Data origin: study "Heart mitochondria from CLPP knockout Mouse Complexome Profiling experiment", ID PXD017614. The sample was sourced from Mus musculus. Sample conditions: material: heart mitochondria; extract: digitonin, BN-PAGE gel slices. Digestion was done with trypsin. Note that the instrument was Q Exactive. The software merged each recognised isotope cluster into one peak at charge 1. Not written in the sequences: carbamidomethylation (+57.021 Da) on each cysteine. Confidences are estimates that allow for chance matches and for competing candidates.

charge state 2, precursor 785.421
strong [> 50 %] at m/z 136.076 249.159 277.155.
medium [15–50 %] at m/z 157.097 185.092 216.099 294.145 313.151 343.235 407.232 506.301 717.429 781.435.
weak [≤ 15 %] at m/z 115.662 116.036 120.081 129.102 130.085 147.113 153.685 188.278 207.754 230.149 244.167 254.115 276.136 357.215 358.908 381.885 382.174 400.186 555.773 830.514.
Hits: {"LYSPSQIGAFVLM[Oxidation]K": "good"}
Modified residues: oxidation on M13 | Monoisotopic mass: 1568.8273 Da | Cleavages seen: 6 of 13 | Source protein: Stress-70 protein, mitochondrial (Hspa9, P38647) | Location: 160-173
Annotation:
ion	m/z
y1	147.113
y2	294.145
y3	407.232
y4	506.301
y7	781.435
b2	277.155
y1-H2O	129.102
y1-NH3	130.085
y2-CH4SO	230.149
y2-H2O	276.136
y3-CH4SO	343.235
y7-CH4SO	717.429
y8-CH4SO	830.514
a2	249.159
int SP-CO	157.097
int SP	185.092
int SQ	216.099
int PSQ	313.151
int SPSQ	400.186
imm(F)	120.081
imm(Y)	136.076